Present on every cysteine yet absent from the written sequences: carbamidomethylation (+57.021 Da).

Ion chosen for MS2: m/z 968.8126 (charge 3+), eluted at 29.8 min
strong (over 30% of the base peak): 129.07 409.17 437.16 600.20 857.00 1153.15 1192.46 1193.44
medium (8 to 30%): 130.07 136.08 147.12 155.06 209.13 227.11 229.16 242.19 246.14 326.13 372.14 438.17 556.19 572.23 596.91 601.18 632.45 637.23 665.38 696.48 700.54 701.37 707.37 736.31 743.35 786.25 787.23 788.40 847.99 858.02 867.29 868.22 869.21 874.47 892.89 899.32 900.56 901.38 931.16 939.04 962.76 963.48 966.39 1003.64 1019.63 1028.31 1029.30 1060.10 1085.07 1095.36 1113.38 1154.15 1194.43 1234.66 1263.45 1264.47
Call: IDAHYWLEEGDALKAPEVMVNNYVK
P(correct): 99%
Modified residues: none; Monoisotopic mass: 2903.4164 Da; Intensity explained: 75%; Bond coverage: 18 of 24; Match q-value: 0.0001; Neutral mass: 2903.416 Da; Order not shown by the fragments: I1-H4, G10-D11, A12-L13
Identified fragments: 129.07 [y1-H2O+], 136.08 [imm(Y)], 147.12 [y1+], 246.14 [y2+], 409.17 [y3+], 437.16 [b4+], 438.17 [b4+ isotope], 572.23 [a5+], 596.91 [y10++], 600.20 [b5+], 601.18 [b5+ isotope], 632.45 [y11++], 637.23 [y5+], 665.38 [b11++], 696.48 [y12++], 736.31 [y6+], 786.25 [b6+], 787.23 [b6+ isotope], 788.40 [y14++], 847.99 [b15-H2O++], 857.00 [b15++], 867.29 [y7+], 868.22 [y7+ isotope], 874.47 [y16++], 899.32 [b7+], 939.04 [y17++], 962.76 [p-H2O+++], 966.39 [y8+], 1003.64 [y18++], 1019.63 [b18++], 1028.31 [b8+], 1029.30 [b8+ isotope], 1060.10 [y19++], 1085.07 [b19++], 1095.36 [y9+], 1153.15 [y20++], 1192.46 [y10+], 1193.44 [y10+ isotope], 1234.66 [y21++], 1263.45 [y11+], 1264.47 [y11+ isotope]

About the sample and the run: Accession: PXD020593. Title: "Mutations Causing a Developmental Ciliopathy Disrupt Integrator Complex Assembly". The study covers Drosophila melanogaster and Homo sapiens. Sample conditions: strain: S2. Cleaved with trypsin. What were the spectra measured on? Orbitrap Fusion. Fragment masses are of low resolution, good to about 0.5 m/z.